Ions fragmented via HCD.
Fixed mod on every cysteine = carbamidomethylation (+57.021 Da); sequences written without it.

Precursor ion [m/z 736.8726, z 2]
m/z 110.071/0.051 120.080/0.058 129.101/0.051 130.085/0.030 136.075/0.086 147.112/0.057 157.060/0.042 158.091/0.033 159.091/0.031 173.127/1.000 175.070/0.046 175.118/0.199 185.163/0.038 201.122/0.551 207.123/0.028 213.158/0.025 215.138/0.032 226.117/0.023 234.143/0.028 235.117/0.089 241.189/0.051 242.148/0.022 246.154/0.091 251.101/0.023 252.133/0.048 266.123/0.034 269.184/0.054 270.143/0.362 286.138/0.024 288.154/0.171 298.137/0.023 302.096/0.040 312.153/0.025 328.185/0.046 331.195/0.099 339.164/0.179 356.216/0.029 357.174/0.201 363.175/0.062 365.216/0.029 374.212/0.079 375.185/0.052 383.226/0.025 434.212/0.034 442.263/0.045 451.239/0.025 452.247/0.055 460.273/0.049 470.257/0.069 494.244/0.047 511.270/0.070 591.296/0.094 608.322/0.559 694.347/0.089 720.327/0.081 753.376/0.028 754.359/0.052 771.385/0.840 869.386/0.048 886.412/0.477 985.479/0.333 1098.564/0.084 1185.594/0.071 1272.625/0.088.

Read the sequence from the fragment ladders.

For precursor m/z 736.8726 and charge 2+: neutral mass 1471.731 Da.

y-ion series, C-terminus onward, starting at 19.018 (water plus a proton):
y1 175.118: +156.100 = R
y2 246.154: +71.036 = A
y3 374.212: +128.058 = Q
y4 511.270: +137.058 = H
y5 608.322: +97.052 = P
y6 771.385: +163.063 = Y
y7 886.412: +115.027 = D
y8 985.479: +99.067 = V
y9 1098.564: +113.085 = L/I
y10 1185.594: +87.030 = S
y11 1272.625: +87.031 = S
The last y ion falls 200.11 short of MH+, which corresponds to possibly L/I + S, or T + V

b ladder, read from the N-terminal end, beginning with a proton (1.007):
b2 201.122: +200.115 = possibly L/I + S, or T + V
b3 288.154: +87.032 = S
b4 375.185: +87.031 = S

Sequence with mass gaps: [200.115]SSLVDYPHQAR. Each L may be isoleucine.

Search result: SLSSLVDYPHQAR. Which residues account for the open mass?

Gap 200.115 -> SL (200.116)
Whole peptide: calculated 1471.742 Da, measured 1471.731.

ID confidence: 0.90
Fragment ions:
ion	m/z
y1	175.118
y2	246.154
y3	374.212
y4	511.270
y5	608.322
y6	771.385
y7	886.412
y8	985.479
y9	1098.564
y10	1185.594
y11	1272.625
b2	201.122
b3	288.154
b4	375.185
y1-NH3	158.091
y4-NH3	494.244
y5-NH3	591.296
y6-NH3	754.359
y7-NH3	869.386
b3-H2O	270.143
b4-H2O	357.174
b5-H2O	470.257
a2	173.127
int SS-H2O	157.060
int SS	175.070
int LV-CO	185.163
int PH-CO	207.123
int LV	213.158
int PH	235.117
int HQ	266.123
int LVD	328.185
int PHQ	363.175
int PHQA	434.212
immonium H	110.071
immonium Y	136.075